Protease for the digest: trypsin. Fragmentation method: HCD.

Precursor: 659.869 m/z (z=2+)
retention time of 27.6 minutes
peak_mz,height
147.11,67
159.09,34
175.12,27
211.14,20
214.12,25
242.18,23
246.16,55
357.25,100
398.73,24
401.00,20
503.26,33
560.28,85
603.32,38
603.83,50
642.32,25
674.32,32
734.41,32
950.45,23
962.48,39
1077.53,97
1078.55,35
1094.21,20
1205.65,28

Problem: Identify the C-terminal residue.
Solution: The residue is lysine (K).

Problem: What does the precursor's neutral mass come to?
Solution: Result 1317.723 Da; calc: (m/z − 1.00728) × 2.

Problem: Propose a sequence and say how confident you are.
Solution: IKDDLDYVPLK
Est. probability: 99%

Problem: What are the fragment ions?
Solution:
  147.11 y1
  211.14 int(PL)
  242.18 b2
  357.25 y3
  603.32 y10^2
  734.41 y6
  962.48 b8
  1205.65 y10

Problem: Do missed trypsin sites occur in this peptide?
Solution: missed=1; after K2.

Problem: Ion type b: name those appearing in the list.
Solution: b2 and b8.